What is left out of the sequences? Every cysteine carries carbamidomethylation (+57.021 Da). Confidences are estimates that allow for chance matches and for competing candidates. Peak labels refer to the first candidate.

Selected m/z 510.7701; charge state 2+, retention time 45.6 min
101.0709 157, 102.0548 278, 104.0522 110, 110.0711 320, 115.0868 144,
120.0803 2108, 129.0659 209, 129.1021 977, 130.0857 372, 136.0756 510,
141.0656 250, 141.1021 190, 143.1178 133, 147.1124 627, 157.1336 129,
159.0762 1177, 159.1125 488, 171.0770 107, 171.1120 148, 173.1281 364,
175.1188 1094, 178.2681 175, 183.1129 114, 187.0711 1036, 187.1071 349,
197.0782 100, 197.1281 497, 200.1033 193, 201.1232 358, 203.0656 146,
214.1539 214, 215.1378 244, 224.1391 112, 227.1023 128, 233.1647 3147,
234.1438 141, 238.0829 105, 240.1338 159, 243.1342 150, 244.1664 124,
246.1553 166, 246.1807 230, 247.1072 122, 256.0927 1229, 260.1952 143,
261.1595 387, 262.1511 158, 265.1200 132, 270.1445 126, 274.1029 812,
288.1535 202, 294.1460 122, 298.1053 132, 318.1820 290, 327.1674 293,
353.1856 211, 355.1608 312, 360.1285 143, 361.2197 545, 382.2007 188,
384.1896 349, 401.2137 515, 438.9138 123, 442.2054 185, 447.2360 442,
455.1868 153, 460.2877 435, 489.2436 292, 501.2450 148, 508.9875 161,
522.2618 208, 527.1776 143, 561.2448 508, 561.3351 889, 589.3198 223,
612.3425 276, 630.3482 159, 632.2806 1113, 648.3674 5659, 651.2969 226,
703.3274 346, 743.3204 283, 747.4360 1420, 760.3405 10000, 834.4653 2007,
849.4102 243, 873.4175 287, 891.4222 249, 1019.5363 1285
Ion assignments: 175.1188 y1 | 262.1511 y2 | 361.2197 y3 | 460.2877 y4 | 561.3351 y5 | 648.3674 y6 | 747.4360 y7 | 834.4653 y8 | 187.0711 b2 | 274.1029 b3 | 256.0927 b3-H2O | 355.1608 b4-H2O | 159.0762 a2 | 270.1445 int(VST-H2O) | 288.1535 int(VST)
Proposed peptide: DASVSTVVSR 0.99
Modified residues: none; Elemental formula: C41H73N13O17; Calculated monoisotopic mass: 1019.5247 Da; Precursor mass error: +0.9 ppm; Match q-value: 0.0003; Protein match: IQ motif and ubiquitin-like domain-containing protein (g.25500, A0A1B6H340); Location: 206-215; Measured neutral mass: 1019.526 Da; Residues whose order the peaks leave open: D1-A2
Apparently also in the isolation window: FIGAACPER [z=2] - 261.1595 b2 | 318.1820 b3 | 401.2137 y3 | 561.2448 y4 | 632.2806 y5 | 760.3405 y7

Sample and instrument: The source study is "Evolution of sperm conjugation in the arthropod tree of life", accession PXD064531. Sample details: organism: Cuerna striata; material: spermatostyles (pooled from several males); extract: SDS-PAGE gel slice, in-gel tryptic digest; fraction: gel slice 3. Digestion: trypsin. MS instrument: Orbitrap Fusion Lumos.